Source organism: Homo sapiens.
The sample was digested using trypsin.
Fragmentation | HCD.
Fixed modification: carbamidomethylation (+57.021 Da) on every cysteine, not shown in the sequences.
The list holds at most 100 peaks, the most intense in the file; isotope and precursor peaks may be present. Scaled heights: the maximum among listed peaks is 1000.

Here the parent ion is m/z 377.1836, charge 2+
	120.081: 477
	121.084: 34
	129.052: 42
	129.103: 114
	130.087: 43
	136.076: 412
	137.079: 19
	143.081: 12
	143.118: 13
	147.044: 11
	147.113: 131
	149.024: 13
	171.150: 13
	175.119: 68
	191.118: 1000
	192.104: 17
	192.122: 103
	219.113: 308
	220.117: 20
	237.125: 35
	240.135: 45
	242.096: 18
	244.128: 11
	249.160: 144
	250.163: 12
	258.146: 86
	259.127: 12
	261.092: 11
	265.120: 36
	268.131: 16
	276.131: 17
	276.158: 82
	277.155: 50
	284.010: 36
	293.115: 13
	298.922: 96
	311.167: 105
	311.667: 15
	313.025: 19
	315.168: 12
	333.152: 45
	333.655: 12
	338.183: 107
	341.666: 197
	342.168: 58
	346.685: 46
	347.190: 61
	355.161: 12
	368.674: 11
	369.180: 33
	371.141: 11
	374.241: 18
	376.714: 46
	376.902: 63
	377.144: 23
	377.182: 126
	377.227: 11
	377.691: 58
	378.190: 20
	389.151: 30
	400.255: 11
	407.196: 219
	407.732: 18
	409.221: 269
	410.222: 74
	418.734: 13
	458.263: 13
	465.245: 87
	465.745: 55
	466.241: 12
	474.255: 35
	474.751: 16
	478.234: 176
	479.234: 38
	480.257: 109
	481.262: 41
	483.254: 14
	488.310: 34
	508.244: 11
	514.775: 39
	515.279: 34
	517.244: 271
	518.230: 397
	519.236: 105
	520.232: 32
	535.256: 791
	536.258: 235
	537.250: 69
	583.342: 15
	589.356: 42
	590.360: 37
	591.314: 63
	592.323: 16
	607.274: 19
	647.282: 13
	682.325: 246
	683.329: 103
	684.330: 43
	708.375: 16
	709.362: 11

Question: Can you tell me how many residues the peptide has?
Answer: It contains 6 residues.

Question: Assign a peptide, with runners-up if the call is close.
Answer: AFQMEK
Est. probability: 98%
Also possible: none found

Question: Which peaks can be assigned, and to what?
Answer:
120.081	immonium F
121.084	immonium F isotope
129.103	y(1)-H2O
130.087	y(1)-NH3
147.113	y(1)
191.118	a(2)
192.122	a(2) isotope
219.113	b(2)
220.117	b(2) isotope
258.146	y(2)-H2O
259.127	y(2)-NH3
261.092	internal ME
268.131	y(4)^2
276.158	y(2)
333.152	y(5)-NH3^2
333.655	y(5)-NH3^2 isotope
341.666	y(5)^2
342.168	y(5)^2 isotope
368.674	precursor-NH3^2
371.141	internal QME-H2O
377.182	precursor^2
389.151	internal QME
407.196	y(3)
517.244	y(4)-H2O
518.230	y(4)-NH3
519.236	y(4)-NH3 isotope
535.256	y(4)
536.258	y(4) isotope
682.325	y(5)
683.329	y(5) isotope
684.330	y(5) 2nd isotope

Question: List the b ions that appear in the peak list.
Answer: b2.

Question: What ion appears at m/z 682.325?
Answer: The peak at m/z 682.325 belongs to y(5), i.e. the last 5 residues (FQMEK), charge 1+.

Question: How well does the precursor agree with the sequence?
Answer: Expected m/z 377.1836; deviation -0.1 ppm.